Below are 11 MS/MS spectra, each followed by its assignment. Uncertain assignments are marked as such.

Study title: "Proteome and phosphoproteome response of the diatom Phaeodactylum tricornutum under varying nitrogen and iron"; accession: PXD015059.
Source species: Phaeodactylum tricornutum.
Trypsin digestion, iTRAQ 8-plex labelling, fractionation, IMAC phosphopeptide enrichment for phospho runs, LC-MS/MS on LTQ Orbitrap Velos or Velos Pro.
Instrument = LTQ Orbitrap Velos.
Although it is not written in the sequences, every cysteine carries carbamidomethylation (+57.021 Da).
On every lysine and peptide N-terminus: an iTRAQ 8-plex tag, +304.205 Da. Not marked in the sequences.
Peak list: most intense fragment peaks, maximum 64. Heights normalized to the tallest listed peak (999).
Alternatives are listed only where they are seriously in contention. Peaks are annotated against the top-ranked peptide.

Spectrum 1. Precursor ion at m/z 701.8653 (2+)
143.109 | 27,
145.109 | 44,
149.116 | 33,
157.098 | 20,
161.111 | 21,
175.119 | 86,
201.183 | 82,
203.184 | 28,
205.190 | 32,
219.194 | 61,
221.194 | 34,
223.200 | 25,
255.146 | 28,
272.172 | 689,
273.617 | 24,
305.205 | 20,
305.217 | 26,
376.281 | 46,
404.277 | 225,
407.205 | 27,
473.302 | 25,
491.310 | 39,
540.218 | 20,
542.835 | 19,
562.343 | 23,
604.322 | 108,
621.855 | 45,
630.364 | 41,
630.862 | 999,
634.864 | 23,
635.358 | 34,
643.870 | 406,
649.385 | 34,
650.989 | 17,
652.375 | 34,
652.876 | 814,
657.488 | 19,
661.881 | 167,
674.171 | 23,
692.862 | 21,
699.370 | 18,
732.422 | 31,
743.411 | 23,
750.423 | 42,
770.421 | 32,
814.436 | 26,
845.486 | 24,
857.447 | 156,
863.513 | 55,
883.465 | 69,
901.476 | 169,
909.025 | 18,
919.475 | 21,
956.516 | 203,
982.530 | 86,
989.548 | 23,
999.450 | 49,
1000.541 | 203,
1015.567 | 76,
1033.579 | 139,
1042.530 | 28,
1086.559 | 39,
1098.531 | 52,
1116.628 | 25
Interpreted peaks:
parent-H3PO4²⁺ 652.876
y2 272.172
b1 404.277
y9-H3PO4 901.476
b8-H3PO4 1033.579
y1 175.119
b6 863.513
y9 999.450
a1 376.281
b5 750.423
b2 491.310
b4 649.385
b5-H2O 732.422
y2-NH3 255.146
y8-H3PO4 814.436
whole tag 305.217
b2-H2O 473.302
b3 562.343
y7-H3PO4 743.411
parent-H2O²⁺ 692.862
y4 540.218
Sequence: VSASTLTS(+79.97)PR (98%)
Precursor mass error: -0.8 ppm | Intensity explained: 43%

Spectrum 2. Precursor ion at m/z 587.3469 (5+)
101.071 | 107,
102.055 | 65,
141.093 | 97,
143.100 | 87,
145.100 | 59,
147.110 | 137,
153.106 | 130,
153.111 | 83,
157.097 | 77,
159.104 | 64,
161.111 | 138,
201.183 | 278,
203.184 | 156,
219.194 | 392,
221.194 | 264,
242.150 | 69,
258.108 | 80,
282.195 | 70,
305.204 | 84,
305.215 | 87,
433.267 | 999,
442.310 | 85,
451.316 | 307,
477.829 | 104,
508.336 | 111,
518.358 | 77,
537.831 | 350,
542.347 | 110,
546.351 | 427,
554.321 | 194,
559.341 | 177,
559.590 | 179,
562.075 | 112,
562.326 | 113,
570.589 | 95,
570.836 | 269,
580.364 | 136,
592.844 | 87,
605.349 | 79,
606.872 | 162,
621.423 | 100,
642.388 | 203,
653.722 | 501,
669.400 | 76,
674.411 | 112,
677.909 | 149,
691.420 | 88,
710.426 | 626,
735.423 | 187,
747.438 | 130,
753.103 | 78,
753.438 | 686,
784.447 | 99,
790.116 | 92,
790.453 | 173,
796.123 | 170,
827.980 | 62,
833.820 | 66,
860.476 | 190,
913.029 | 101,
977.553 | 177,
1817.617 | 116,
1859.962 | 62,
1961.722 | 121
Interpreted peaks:
b1 433.267
y13³⁺ 753.438
y12³⁺ 710.426
y10³⁺ 653.722
b2 546.351
y1 451.316
y6²⁺ 642.388
b5 860.476
y8²⁺ 735.423
y14³⁺ 796.123
y5²⁺ 606.872
y7²⁺ 677.909
b3 674.411
y4²⁺ 542.347
immonium Q 101.071
y3²⁺ 477.829
y11³⁺ 691.420
whole tag 305.215
y2²⁺ 442.310
QE internal 258.108
GKD internal 605.349
a2 518.358
y7-NH3²⁺ 669.400
IQ internal 242.150
y15³⁺ 833.820
immonium E 102.055
Sequence: QIQEGLGKDAAEEAKK isolated at M+1 (99%)
Intensity explained: 53%

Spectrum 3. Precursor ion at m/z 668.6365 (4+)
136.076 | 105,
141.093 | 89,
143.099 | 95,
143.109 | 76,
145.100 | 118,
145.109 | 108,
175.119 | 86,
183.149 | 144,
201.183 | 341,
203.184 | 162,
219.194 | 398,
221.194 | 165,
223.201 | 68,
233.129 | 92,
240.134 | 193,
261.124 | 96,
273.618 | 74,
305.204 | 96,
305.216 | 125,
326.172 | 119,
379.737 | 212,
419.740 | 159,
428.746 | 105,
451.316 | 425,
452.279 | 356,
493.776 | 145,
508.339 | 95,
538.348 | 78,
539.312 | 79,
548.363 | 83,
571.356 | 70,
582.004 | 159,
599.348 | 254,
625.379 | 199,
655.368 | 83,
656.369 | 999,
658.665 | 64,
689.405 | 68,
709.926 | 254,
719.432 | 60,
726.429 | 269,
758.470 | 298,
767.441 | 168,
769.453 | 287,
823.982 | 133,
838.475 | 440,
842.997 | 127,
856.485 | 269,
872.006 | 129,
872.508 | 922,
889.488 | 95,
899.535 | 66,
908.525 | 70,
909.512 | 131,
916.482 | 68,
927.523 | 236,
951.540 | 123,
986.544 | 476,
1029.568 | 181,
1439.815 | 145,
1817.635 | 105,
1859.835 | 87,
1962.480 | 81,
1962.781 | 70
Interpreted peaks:
b3 656.369
y10²⁺ 872.508
y6 986.544
b5-H2O 838.475
y1 451.316
b1 452.279
PLDK internal 758.470
b4 769.453
y4 726.429
b5 856.485
b2 599.348
y7²⁺ 709.926
b6 927.523
y3 625.379
y8²⁺ 767.441
y10³⁺ 582.004
y6²⁺ 493.776
y9²⁺ 823.982
b6-H2O 909.512
b10²⁺ 842.997
whole tag 305.216
y12²⁺ 951.540
PLD internal 326.172
immonium Y 136.076
PY internal 261.124
y5 889.488
PY-CO internal 233.129
y2 538.348
a2 571.356
a6 899.535
Sequence: FFGISAPLDKPYTSSK isolated at M+1 (99%)
Intensity explained: 64%

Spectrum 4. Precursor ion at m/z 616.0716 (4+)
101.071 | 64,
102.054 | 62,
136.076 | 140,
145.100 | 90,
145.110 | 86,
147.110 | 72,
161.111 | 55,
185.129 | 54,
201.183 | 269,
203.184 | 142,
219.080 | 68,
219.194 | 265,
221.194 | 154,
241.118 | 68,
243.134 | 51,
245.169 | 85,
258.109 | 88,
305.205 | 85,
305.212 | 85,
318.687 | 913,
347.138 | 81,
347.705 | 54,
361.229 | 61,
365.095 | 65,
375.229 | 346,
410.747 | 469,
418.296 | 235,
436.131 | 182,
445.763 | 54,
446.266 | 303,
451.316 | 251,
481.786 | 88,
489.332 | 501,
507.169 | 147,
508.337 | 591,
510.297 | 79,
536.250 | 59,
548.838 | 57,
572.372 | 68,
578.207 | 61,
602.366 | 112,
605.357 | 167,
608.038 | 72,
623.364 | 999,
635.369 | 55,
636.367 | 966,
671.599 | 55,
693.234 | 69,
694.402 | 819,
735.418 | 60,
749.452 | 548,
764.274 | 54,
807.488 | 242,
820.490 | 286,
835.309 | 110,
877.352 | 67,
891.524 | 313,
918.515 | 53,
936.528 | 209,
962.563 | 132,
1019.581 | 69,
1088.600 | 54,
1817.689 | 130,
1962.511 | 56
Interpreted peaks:
y3 623.364
b3 636.367
y4 694.402
y2 508.337
b4 749.452
b2 489.332
b6 891.524
b5 820.490
y1 451.316
y5 807.488
b1 418.296
y6 936.528
AGCM(+15.99) internal 436.131
y3-H2O 605.357
CM(+15.99)AQ internal 507.169
b7 962.563
QE internal 258.109
whole tag 305.212
M(+15.99)AQ internal 347.138
b8 1019.581
AM(+15.99) internal 219.080
b3-CH4SO 572.372
GCM(+15.99) internal 365.095
immonium Q 101.071
immonium E 102.054
y4²⁺ 347.705
LA internal 185.129
y6-H2O 918.515
EL internal 243.134
Sequence: LAM(+15.99)LAAAGCM(+15.99)AQELAN(+0.98)GK (90%)
Precursor mass error: -2.6 ppm | Intensity explained: 60%

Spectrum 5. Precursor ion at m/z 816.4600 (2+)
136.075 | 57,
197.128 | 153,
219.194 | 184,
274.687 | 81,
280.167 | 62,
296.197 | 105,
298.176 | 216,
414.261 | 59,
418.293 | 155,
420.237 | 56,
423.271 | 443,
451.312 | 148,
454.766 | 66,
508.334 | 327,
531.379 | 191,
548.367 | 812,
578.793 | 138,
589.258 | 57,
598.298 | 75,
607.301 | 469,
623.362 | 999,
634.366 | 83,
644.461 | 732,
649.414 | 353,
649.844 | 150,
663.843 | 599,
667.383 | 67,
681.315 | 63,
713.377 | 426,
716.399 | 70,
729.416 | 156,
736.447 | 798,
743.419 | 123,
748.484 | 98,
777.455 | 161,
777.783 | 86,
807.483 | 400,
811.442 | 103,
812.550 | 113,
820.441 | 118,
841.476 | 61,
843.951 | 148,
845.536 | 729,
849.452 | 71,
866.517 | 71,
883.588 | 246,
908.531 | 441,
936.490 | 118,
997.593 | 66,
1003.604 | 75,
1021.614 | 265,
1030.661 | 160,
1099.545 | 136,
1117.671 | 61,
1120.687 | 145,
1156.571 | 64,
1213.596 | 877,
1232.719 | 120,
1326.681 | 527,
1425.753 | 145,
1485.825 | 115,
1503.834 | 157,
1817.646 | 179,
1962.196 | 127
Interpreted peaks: none made
Sequence: unassigned

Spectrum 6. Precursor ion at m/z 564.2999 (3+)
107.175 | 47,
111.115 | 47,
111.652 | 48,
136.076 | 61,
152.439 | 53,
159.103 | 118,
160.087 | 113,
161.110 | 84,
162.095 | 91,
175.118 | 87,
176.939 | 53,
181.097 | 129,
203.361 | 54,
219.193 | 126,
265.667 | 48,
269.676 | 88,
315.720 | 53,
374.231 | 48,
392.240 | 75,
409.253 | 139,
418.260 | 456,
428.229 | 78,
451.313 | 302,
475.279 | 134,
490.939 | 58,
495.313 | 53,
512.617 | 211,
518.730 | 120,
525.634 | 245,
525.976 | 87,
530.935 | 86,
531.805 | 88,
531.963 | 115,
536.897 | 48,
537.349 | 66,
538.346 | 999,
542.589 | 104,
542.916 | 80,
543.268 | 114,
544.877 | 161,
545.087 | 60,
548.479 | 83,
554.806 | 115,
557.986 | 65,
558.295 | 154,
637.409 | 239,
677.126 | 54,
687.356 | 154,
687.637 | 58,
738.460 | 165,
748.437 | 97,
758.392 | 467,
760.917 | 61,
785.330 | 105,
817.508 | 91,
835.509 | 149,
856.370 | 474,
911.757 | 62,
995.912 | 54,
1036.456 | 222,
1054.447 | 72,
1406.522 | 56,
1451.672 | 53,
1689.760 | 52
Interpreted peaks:
y2 538.346
b5 856.370
b5-H3PO4 758.392
y5²⁺ 418.260
y1 451.313
y3 637.409
b7-H2O 1036.456
y4 738.460
b4-H3PO4 687.356
parent-H2O³⁺ 558.295
y5 835.509
y5-H2O²⁺ 409.253
b2-H3PO4 475.279
b4 785.330
y5-H2O 817.508
y2²⁺ 269.676
b1 392.240
Sequence: ST(+79.97)PDAPTVSK (90%) / S(+79.97)TPDAPTVSK (5%)
The site of the modification is ambiguous.
Precursor mass error: -1.3 ppm | Intensity explained: 53%

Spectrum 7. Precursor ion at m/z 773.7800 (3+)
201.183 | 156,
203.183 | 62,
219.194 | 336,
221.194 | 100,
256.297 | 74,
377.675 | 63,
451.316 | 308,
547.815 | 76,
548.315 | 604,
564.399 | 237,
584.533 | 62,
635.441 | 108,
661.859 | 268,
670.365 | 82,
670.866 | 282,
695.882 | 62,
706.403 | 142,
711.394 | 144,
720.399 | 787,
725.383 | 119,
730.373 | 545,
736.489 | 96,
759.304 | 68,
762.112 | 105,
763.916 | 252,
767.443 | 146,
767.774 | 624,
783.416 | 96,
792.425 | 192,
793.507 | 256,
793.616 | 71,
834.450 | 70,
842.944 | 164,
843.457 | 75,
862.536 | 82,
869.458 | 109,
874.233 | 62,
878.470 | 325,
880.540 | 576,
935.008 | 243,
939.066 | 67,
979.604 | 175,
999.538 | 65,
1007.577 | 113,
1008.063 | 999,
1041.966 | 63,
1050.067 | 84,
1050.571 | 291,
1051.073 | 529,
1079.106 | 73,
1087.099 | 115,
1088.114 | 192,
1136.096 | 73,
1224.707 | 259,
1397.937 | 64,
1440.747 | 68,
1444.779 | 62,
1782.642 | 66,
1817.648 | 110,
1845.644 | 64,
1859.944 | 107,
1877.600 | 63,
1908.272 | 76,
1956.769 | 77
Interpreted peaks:
b8²⁺ 720.399
parent-H2O³⁺ 767.774
b4²⁺ 548.315
y6 880.540
b12²⁺ 878.470
y1 451.316
b7²⁺ 670.866
b7-H2O²⁺ 661.859
y10 1224.707
y5 793.507
b9²⁺ 763.916
b13²⁺ 935.008
y2 564.399
b10²⁺ 792.425
y7 979.604
b11²⁺ 842.944
b8-H2O²⁺ 711.394
b12-H2O²⁺ 869.458
y3 635.441
y4 736.489
b10-H2O²⁺ 783.416
y11²⁺ 670.365
y6-H2O 862.536
b11²⁺+i 843.457
Sequence: KNEDGSTVSGTALK (99%)
Precursor mass error: -1.2 ppm | Intensity explained: 53%

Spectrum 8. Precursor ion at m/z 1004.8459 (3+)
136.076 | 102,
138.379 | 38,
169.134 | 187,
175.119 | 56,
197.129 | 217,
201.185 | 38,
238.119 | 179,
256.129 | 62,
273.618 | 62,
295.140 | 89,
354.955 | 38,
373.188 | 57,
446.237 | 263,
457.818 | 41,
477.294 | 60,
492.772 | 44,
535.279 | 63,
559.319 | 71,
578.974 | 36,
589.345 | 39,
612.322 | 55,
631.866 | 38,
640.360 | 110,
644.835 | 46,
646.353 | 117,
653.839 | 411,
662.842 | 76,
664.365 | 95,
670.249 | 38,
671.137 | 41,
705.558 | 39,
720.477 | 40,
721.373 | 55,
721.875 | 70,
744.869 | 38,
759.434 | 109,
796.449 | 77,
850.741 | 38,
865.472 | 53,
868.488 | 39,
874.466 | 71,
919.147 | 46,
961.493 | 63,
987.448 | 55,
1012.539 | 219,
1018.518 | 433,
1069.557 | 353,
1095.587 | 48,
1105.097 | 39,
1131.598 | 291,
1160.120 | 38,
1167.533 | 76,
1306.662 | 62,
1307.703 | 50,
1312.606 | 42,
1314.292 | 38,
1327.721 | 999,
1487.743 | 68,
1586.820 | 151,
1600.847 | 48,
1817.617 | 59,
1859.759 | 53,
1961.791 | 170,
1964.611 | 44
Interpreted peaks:
y13 1327.721
y10 1018.518
b8-H3PO4 1069.557
y11 1131.598
y4 446.237
b7-H3PO4 1012.539
VP internal 197.129
VP-CO internal 169.134
PGT-H2O internal 238.119
b13-H3PO4 1586.820
y6 646.353
b3 640.360
y7 759.434
immonium Y 136.076
y13²⁺ 664.365
b5 796.449
b8 1167.533
y8 874.466
y5 559.319
b12-H3PO4 1487.743
y9 961.493
PGT internal 256.129
b2 477.294
y1 175.119
b6-H3PO4 865.472
Sequence: TAYGVS(+79.97)FGPGTYVPVIGSDLSLPSSR isolated at M+1 (99%)
Intensity explained: 65%

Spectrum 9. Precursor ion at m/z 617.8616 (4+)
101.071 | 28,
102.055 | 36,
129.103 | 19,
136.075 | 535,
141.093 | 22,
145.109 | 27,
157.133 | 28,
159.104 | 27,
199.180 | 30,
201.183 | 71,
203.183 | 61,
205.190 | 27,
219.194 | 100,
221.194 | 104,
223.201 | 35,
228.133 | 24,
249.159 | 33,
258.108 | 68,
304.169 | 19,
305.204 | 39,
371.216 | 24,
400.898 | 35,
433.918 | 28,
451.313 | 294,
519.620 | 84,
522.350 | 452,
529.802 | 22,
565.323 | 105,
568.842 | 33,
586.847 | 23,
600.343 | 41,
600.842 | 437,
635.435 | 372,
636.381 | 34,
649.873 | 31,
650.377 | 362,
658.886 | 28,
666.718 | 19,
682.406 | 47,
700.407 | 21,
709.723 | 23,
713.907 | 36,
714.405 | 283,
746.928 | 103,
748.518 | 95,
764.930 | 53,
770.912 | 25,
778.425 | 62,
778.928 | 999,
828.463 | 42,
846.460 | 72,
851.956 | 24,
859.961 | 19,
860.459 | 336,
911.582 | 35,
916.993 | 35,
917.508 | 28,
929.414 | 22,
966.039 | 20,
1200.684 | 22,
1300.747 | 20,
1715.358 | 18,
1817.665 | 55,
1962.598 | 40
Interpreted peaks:
b9²⁺ 778.928
immonium Y 136.075
y2 522.350
b6²⁺ 600.842
y3 635.435
b7²⁺ 650.377
b10²⁺ 860.459
y1 451.313
b8²⁺ 714.405
b5²⁺ 565.323
y4 748.518
QE internal 258.108
immonium E 102.055
y5 911.582
b11²⁺ 916.993
immonium Q 101.071
b11²⁺+i 917.508
VQ internal 228.133
b6 1200.684
b4²⁺ 529.802
Sequence: KM(+15.99)SSAAVQEYILAK isolated at M+1 (99%)
Intensity explained: 73%

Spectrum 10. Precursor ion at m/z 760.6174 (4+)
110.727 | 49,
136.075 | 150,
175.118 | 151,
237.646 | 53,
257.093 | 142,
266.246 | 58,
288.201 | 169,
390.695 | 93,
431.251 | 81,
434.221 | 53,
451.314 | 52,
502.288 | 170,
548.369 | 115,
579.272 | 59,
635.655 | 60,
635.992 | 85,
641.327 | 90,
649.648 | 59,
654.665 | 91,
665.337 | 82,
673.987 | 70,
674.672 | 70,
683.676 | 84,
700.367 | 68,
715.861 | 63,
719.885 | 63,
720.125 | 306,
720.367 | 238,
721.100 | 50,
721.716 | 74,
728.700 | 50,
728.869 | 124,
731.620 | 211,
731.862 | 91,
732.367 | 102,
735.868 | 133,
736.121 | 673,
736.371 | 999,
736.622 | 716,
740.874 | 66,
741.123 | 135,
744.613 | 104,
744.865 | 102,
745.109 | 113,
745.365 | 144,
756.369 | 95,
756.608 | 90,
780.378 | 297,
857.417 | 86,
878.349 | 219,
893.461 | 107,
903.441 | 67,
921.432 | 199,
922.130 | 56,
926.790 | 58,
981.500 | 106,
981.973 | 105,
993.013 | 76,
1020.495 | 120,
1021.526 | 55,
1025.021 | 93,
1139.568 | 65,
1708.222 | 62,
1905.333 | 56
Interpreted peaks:
parent-H3PO4⁴⁺+i 736.371
parent-H3PO4⁴⁺+2i 736.622
parent-H3PO4⁴⁺ 736.121
b5-H3PO4 780.378
b5 878.349
y7 921.432
b3-H3PO4 502.288
y2 288.201
y1 175.118
immonium Y 136.075
b15³⁺ 745.365
y8 1020.495
parent-CH4SO⁴⁺+2i 745.109
b6-H3PO4 893.461
y14²⁺ 981.500
parent-CH4SO⁴⁺ 744.613
parent-CH4SO⁴⁺+i 744.865
parent-NH3⁴⁺ 756.369
y15²⁺ 1025.021
y14³⁺ 654.665
parent-NH3⁴⁺+i 756.608
y13³⁺+i 635.992
y15³⁺ 683.676
b2-H3PO4 431.251
y15-CH4SO²⁺ 993.013
b13³⁺ 673.987
y13³⁺ 635.655
y9²⁺ 579.272
Sequence: GS(+79.97)AYDLSGP(+15.99)SKDHVDELM(+15.99)EIR (99%)
Precursor mass error: -3.7 ppm | Intensity explained: 62%

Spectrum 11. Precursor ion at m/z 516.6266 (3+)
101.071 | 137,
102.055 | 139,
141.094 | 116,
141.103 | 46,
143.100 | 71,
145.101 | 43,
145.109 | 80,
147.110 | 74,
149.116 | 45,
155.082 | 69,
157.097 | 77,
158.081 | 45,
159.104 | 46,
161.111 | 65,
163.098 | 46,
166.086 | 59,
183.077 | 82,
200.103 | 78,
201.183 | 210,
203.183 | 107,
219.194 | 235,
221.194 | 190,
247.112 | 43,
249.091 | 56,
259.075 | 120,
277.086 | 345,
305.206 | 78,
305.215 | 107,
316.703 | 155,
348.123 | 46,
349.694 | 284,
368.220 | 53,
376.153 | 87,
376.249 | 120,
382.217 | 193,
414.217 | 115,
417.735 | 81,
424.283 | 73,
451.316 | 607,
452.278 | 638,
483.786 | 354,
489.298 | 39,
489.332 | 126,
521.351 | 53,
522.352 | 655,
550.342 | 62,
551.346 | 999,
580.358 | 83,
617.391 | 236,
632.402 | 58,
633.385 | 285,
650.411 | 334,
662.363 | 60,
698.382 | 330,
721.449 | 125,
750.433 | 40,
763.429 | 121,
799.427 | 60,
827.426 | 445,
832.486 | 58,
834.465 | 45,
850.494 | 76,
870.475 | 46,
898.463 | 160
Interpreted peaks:
b2 551.346
y2 522.352
b1 452.278
y1 451.316
b4 827.426
M(+15.99)E internal 277.086
y3 650.411
b3 698.382
y3-NH3 633.385
b5 898.463
immonium E 102.055
immonium Q 101.071
y4 721.449
b4-CH4SO 763.429
M(+15.99)E-H2O internal 259.075
whole tag 305.215
VM(+15.99)E internal 376.153
AQ internal 200.103
y5 850.494
a1 424.283
a4 799.427
y5-H2O 832.486
y3-H2O 632.402
M(+15.99)E-CO internal 249.091
M(+15.99)EA internal 348.123
a5 870.475
b5-CH4SO 834.465
VM(+15.99) internal 247.112
Sequence: FVM(+15.99)EAQAK (99%)
Precursor mass error: -3.8 ppm | Intensity explained: 62%